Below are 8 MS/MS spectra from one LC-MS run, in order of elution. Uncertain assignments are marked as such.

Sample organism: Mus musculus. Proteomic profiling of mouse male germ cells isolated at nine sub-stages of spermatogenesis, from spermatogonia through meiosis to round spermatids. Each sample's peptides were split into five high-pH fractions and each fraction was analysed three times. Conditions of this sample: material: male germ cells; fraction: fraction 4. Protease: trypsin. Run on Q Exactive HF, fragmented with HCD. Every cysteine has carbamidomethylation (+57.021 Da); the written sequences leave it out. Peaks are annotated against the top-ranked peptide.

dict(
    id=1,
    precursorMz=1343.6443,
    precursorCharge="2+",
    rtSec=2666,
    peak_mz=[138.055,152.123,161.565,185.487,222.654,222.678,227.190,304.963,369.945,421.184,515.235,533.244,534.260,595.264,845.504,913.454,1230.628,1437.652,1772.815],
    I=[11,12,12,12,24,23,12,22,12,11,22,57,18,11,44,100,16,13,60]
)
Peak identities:
m/z 421.18: y(4)
m/z 1230.63: y(13)
m/z 1772.82: y(19)
m/z 533.24: b(6)
m/z 913.45: b(10)
m/z 515.24: b(6)-H2O
m/z 1437.65: b(16)-H2O
Rank 1: GGPPSHPSPVPPSSSSPSPLGGSTLCGGK via the M+1 peak
How sure: 0.60

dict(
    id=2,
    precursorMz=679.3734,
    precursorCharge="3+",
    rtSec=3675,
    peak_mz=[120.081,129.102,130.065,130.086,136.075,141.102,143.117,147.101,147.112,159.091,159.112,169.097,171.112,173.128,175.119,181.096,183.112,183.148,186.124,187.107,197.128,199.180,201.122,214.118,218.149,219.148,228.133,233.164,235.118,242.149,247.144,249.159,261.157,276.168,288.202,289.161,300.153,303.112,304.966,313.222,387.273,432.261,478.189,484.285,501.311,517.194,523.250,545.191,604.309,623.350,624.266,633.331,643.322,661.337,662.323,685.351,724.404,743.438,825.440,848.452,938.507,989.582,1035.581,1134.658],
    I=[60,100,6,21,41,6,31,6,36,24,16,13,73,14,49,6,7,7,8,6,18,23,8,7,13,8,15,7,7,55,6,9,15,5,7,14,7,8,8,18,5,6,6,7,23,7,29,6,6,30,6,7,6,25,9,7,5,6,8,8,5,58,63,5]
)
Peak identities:
m/z 147.11: y(1) +K
m/z 623.35: y(5)
m/z 724.40: y(6) +T
m/z 825.44: y(7) +T
m/z 1035.58: y(9) +PL
m/z 1134.66: y(10) +V
m/z 848.45: y(16)++
m/z 171.11: b(2) +LG
m/z 242.15: b(3) +A
m/z 129.10: y(1)-H2O
m/z 130.09: y(1)-NH3
m/z 143.12: a(2)
m/z 214.12: int VGG
m/z 228.13: int GAV
m/z 300.15: int TTP
m/z 432.26: int GFKV
m/z 120.08: immonium F
Rank 1: LGAVGGN[Deamidated]GFKVPLTTPHLEK
How sure: 0.90
Monoisotopic mass: 2035.1102 Da
Species: Mus musculus

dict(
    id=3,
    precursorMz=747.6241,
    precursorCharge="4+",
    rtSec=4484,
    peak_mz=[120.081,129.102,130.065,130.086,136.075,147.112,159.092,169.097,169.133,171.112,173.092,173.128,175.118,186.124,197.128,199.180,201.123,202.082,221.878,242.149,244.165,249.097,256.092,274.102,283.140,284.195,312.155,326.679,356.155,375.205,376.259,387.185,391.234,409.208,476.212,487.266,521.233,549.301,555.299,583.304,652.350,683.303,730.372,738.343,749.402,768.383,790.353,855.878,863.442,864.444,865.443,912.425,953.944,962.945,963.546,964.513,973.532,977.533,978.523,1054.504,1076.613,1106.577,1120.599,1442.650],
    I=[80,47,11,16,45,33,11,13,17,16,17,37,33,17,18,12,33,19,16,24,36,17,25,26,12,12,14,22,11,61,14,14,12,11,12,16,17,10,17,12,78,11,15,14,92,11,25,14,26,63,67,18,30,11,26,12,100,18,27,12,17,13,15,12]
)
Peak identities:
m/z 175.12: y(1) +R
m/z 555.30: y(5)
m/z 652.35: y(6) +P
m/z 326.68: y(6)++
m/z 749.40: y(7) +P
m/z 375.21: y(7)++
m/z 1076.61: y(10) +ITL
m/z 201.12: b(2) +IS
m/z 173.13: a(2)
m/z 312.16: int PVD
m/z 409.21: int PPVD
m/z 136.08: immonium Y
Rank 1: ISPPVDHEYQYALEHMITLPPAAHTR via the M+1 peak
How sure: 0.90
Monoisotopic mass: 2985.4807 Da
Species: Mus musculus

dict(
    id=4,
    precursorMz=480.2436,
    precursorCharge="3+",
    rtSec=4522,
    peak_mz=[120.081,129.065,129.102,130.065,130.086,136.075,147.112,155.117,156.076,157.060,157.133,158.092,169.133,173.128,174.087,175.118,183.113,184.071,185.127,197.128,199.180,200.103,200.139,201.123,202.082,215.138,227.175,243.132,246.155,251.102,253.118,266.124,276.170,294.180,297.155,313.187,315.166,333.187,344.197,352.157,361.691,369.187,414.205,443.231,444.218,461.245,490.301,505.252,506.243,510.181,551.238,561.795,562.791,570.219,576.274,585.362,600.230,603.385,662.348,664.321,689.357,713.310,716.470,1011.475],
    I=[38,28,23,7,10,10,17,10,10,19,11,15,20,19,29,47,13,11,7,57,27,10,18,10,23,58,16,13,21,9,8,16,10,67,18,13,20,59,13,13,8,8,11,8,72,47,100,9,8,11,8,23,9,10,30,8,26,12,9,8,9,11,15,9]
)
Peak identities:
m/z 175.12: y(1) +R
m/z 246.16: y(2) +A
m/z 333.19: y(3) +S
m/z 461.25: y(4) +Q
m/z 600.23: y(5) +D[Cation:Al]
m/z 713.31: y(6) +L
m/z 1011.48: y(9) +AQV
m/z 506.24: y(9)++
m/z 202.08: b(2) +NS
m/z 315.17: b(3) +I
m/z 158.09: y(1)-NH3
m/z 443.23: y(4)-H2O
m/z 444.22: y(4)-NH3
m/z 184.07: b(2)-H2O
m/z 297.16: b(3)-H2O
m/z 174.09: a(2)
m/z 313.19: int LAQ
Rank 1: NSILAQVLDQSAR and an aluminium ion in place of three protons (+23.958 Da), position not fixed by the fragments
How sure: 0.90
Species: Mus musculus

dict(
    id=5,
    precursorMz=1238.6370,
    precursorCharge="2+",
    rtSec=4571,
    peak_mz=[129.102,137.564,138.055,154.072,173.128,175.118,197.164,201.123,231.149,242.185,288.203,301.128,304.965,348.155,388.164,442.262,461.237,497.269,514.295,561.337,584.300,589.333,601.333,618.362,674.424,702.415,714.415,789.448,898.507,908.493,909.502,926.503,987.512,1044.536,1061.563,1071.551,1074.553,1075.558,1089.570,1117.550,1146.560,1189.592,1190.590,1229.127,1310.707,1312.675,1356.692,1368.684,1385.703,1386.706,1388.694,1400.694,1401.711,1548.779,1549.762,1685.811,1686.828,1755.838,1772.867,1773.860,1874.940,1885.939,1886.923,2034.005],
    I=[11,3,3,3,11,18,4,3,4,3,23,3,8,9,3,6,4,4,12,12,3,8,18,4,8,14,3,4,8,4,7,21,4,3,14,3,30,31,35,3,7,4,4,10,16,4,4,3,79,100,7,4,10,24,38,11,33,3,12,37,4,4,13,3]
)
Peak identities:
m/z 175.12: y(1) +R
m/z 288.20: y(2) +L
m/z 514.30: y(4) +PE
m/z 601.33: y(5) +S
m/z 714.42: y(6) +I
m/z 987.51: y(8) +SW
m/z 1074.55: y(9) +S
m/z 1189.59: y(10) +D
m/z 1385.70: y(12) +PV
m/z 1548.78: y(13) +Y
m/z 1685.81: y(14) +H
m/z 1772.87: y(15) +S
m/z 1885.94: y(16) +L
m/z 242.19: b(2) +KI
m/z 442.26: b(4) +EA
m/z 589.33: b(5) +F
m/z 702.42: b(6) +L
m/z 789.45: b(7) +S
m/z 926.50: b(8) +H
m/z 1089.57: b(9) +Y
m/z 1400.69: b(12) +PVD
m/z 497.27: y(4)-NH3
m/z 584.30: y(5)-NH3
m/z 1368.68: y(12)-NH3
m/z 1755.84: y(15)-NH3
m/z 908.49: b(8)-H2O
m/z 1071.55: b(9)-H2O
m/z 561.34: a(5)
m/z 674.42: a(6)
m/z 898.51: a(8)
m/z 1229.13: parent-NH3++
m/z 173.13: int LS-CO
m/z 201.12: int LS
m/z 301.13: int HY
m/z 348.16: int EAF
m/z 388.16: int SHY
m/z 461.24: int IEAF
m/z 909.50: b(8)-H2O iso1
m/z 1075.56: y(9) iso1
m/z 1190.59: y(10) iso1
m/z 1386.71: y(12) iso1
m/z 1686.83: y(14) iso1
m/z 1773.86: y(15) iso1
Rank 1: KIEAFLSHYPVDSSWISPELR via the M+2 peak
How sure: 0.99
Monoisotopic mass: 2473.2642 Da

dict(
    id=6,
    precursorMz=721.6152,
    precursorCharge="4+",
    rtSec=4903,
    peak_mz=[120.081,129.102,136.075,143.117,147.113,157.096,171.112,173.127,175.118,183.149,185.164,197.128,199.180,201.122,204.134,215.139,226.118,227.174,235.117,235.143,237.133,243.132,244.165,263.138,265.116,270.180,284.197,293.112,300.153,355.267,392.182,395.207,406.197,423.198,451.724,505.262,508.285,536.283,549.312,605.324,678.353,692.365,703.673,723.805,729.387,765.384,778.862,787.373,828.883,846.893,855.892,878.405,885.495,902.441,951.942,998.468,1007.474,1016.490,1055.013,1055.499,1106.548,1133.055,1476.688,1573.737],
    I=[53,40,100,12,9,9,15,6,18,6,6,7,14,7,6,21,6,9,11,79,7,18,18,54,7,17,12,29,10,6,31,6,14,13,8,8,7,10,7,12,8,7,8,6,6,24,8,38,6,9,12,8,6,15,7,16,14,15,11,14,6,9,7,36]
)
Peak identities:
m/z 175.12: y(1) +R
m/z 549.31: y(4) +NLF
m/z 678.35: y(5) +E
m/z 765.38: y(6) +S
m/z 902.44: y(7) +H
m/z 451.72: y(7)++
m/z 1016.49: y(8) +N
m/z 1476.69: y(12)
m/z 1573.74: y(13) +P
m/z 787.37: y(13)++
m/z 855.89: y(14)++ +H
m/z 998.47: y(17)++ +GEV
m/z 1055.01: y(18)++ +L
m/z 703.67: y(18)+++
m/z 1133.06: y(20)++ +GV
m/z 263.14: b(2) +VY
m/z 392.18: b(3) +E
m/z 505.26: b(4) +L
m/z 778.86: y(13)-NH3++
m/z 846.89: y(14)-H2O++
m/z 235.14: a(2)
m/z 129.10: int GV-CO
m/z 143.12: int LG-CO
m/z 157.10: int GV
m/z 171.11: int LG
m/z 199.18: int LL-CO
m/z 215.14: int EL-CO
m/z 227.17: int LL
m/z 235.12: int HP
m/z 237.13: int VH
m/z 243.13: int EL
m/z 265.12: int YE-CO
m/z 270.18: int LGV
m/z 284.20: int LLG
m/z 293.11: int YE
m/z 300.15: int LGE
m/z 406.20: int YEL
m/z 423.20: int GEVH
m/z 120.08: immonium F
m/z 136.08: immonium Y
Rank 1: VYELLGVLGEVHPSEMINHSENLFR via the M+1 peak
How sure: 0.99
Monoisotopic mass: 2881.4433 Da
Species: Mus musculus

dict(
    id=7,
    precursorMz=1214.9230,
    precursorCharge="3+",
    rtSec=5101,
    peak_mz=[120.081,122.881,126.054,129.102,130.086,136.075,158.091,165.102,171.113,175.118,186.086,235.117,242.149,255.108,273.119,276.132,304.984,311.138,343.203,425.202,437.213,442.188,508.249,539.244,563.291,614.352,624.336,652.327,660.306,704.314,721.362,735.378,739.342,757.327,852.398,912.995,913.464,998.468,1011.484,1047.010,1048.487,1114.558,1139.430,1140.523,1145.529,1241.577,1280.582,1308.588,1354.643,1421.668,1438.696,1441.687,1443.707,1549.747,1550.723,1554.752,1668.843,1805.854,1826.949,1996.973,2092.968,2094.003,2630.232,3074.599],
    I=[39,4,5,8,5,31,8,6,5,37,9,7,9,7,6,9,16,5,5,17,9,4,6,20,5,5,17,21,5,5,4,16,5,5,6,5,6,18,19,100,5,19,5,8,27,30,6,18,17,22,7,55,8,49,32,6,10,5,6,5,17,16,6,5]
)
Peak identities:
m/z 175.12: y(1) +R
m/z 437.21: y(3) +FD
m/z 508.25: y(4) +A
m/z 735.38: y(6) +NL
m/z 1011.48: y(8) +FE
m/z 1140.52: y(9) +E
m/z 1241.58: y(10) +T
m/z 1354.64: y(11) +L
m/z 1441.69: y(12) +S
m/z 721.36: y(12)++
m/z 1554.75: y(13) +I
m/z 1668.84: y(14) +N
m/z 1047.01: y(18)++
m/z 186.09: b(2) +NA
m/z 273.12: b(3) +S
m/z 757.33: b(7)
m/z 998.47: b(9) +LQ
m/z 1145.53: b(10) +F
m/z 1308.59: b(11) +Y
m/z 1421.67: b(12) +L
m/z 1549.75: b(13) +Q
m/z 255.11: b(3)-H2O
m/z 852.40: b(8)-H2O
m/z 158.09: a(2)
m/z 235.12: int PH
m/z 242.15: int LQ
m/z 276.13: int QF
m/z 311.14: int FY
m/z 425.20: int PPTE
m/z 539.24: int PPTEN
m/z 563.29: int PHSLQ
m/z 652.33: int PPTENI
m/z 120.08: immonium F
m/z 136.08: immonium Y
Rank 1: NASYPHSLQFYLQPPTENISLTEFENLAFDR via the M+1 peak
How sure: 0.95
Monoisotopic mass: 3640.7474 Da
Species: Mus musculus

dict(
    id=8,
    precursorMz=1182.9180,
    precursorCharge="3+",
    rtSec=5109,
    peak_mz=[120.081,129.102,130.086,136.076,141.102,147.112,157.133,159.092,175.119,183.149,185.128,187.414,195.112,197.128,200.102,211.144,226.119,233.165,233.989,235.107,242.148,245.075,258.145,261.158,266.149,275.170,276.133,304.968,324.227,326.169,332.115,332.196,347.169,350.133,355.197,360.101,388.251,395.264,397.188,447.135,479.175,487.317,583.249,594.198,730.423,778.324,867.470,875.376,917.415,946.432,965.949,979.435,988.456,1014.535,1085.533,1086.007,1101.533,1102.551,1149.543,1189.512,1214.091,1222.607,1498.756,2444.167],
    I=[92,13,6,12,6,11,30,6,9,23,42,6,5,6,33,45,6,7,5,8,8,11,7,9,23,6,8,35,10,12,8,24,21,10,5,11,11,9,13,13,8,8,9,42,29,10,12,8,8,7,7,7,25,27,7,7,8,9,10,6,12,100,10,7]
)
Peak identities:
m/z 147.11: y(1) +K
m/z 275.17: y(2) +Q
m/z 388.25: y(3) +L
m/z 487.32: y(4) +V
m/z 730.42: y(6) +GW
m/z 867.47: y(7) +H
m/z 1014.54: y(8) +F
m/z 1498.76: y(13)
m/z 2444.17: y(22)
m/z 1222.61: y(22)++
m/z 185.13: b(2) +AI
m/z 332.20: b(3) +F
m/z 778.32: b(7)
m/z 875.38: b(8) +P
m/z 988.46: b(9) +L
m/z 1101.53: b(10) +L
m/z 129.10: y(1)-H2O
m/z 130.09: y(1)-NH3
m/z 258.15: y(2)-NH3
m/z 1214.09: y(22)-NH3++
m/z 157.13: a(2)
m/z 183.15: int PL-CO
m/z 195.11: int PP
m/z 211.14: int PL
m/z 233.17: int IF-CO
m/z 235.11: int FS
m/z 242.15: int LQ
m/z 245.08: int DE
m/z 261.16: int IF
m/z 266.15: int PPA
m/z 324.23: int PLL
m/z 326.17: int DPL
m/z 350.13: int FSD
m/z 360.10: int DED
m/z 397.19: int PPAM
m/z 447.14: int SDED
m/z 479.18: int FSDE
m/z 583.25: int PPAMGE
m/z 120.08: immonium F
m/z 136.08: immonium Y
m/z 159.09: immonium W
Rank 1: AIFSDEDPLLPPAMGEYTVNEGAIFHGWVLQK via the M+2 peak
How sure: 0.90
Monoisotopic mass: 3543.7384 Da
Species: Mus musculus